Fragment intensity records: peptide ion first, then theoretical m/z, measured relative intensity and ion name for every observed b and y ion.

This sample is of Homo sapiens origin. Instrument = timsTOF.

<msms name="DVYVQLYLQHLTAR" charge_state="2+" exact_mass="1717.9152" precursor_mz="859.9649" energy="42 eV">
<mzs>378.166 725.405 1001.553 838.489 477.234 718.377 1114.637 597.347 1242.695 460.288 605.293 881.440 347.204 246.156 994.524 1372.726 215.103 1504.827 1122.583 1259.642 1341.764 1473.774 1544.811</mzs>
<intensities>1.000 0.589 0.575 0.485 0.380 0.366 0.330 0.303 0.301 0.215 0.204 0.171 0.167 0.140 0.130 0.076 0.070 0.051 0.048 0.039 0.035 0.031 0.016</intensities>
<ann>"b3" "y6" "y8" "y7" "b4" "b6" "y9" "y5" "y10" "y4" "b5" "b7" "y3" "y2" "b8" "b11" "b2" "y12" "b9" "b10" "y11" "b12" "b13"</ann>
</msms>

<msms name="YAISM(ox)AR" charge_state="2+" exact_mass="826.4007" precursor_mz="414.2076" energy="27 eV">
<mzs>593.308 480.223 235.108 664.345 393.191 348.192 435.224</mzs>
<intensities>1.000 0.757 0.476 0.461 0.293 0.138 0.083</intensities>
<ann>"y5" "y4" "b2" "y6" "y3" "b3" "b4"</ann>
</msms>

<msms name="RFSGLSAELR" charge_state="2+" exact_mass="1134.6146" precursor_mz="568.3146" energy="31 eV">
<mzs>391.209 288.203 745.420 848.426 575.315 979.521 448.230 961.510 488.283 688.399</mzs>
<intensities>1.000 0.714 0.674 0.384 0.357 0.235 0.196 0.180 0.169 0.165</intensities>
<ann>"b3" "y2" "y7" "b8" "y5" "y9" "b4" "b9" "y4" "y6"</ann>
</msms>

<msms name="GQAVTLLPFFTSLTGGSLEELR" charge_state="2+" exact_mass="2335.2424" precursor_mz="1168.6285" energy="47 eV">
<mzs>683.409 570.325 417.246 257.124 961.495 457.241 1074.579 803.426 546.288 780.461 1161.611 860.447 1074.598 1262.678 356.193 1262.659 1175.646 659.372 1653.848 1375.762</mzs>
<intensities>1.000 0.701 0.410 0.385 0.367 0.308 0.308 0.295 0.265 0.222 0.222 0.197 0.188 0.188 0.184 0.179 0.171 0.158 0.145 0.120</intensities>
<ann>"b7" "b6" "y3" "b3" "y9" "b5" "y10" "y7" "y4" "b8" "y11" "y8" "b10" "b12" "b4" "y12" "b11" "y5" "y15" "b13"</ann>
</msms>

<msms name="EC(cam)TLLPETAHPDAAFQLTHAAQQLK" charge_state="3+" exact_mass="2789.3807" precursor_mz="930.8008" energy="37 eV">
<mzs>504.212 617.296 398.227 888.463 1087.553 290.081 1039.027 795.447 1200.637 1144.095 944.439 819.934 516.314 391.128 587.351 1009.579 1152.535</mzs>
<intensities>1.000 0.719 0.657 0.657 0.601 0.551 0.522 0.376 0.376 0.371 0.348 0.337 0.326 0.303 0.292 0.259 0.174</intensities>
<ann>"b4" "b5" "y7++" "y16++" "y20++" "b2" "y19++" "y7" "y22++" "y21++" "b8" "y15++" "y4" "b3" "y5" "y9" "b10"</ann>
</msms>